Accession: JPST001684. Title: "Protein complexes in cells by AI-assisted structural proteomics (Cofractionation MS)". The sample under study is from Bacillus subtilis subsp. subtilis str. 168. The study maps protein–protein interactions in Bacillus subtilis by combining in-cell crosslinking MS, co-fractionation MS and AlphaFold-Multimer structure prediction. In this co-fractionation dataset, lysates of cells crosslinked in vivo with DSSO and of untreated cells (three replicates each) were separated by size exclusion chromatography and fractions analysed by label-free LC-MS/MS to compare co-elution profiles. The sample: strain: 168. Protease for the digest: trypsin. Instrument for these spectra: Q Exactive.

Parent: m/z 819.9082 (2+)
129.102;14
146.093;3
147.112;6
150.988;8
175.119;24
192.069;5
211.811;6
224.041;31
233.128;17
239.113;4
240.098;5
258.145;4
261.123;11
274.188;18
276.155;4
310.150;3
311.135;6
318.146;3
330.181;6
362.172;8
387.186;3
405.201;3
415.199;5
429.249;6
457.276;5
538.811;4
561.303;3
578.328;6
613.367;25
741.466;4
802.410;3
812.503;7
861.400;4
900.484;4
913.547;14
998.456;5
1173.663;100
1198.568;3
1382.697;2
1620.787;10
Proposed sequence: QQALSLHNENVEEK
Confidence: probable
Other candidates: nothing close
Precursor error: +0.6 ppm | Share of listed intensity explained: 16% | Backbone bonds with an ion: 7 of 13 | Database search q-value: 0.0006 | Organism: Bacillus subtilis | Residues whose order the peaks leave open: A3-L4, S5-L6, N8-V11
Assigned peaks:
y1-18	129.102
y1	147.112
b2-18	239.113
b2-17	240.098
y2-18	258.145
y2	276.155
b3-18	310.150
b3-17	311.135
y3-18	387.186
y3	405.201
y7	861.400
y8	998.456
y10	1198.568
y12	1382.697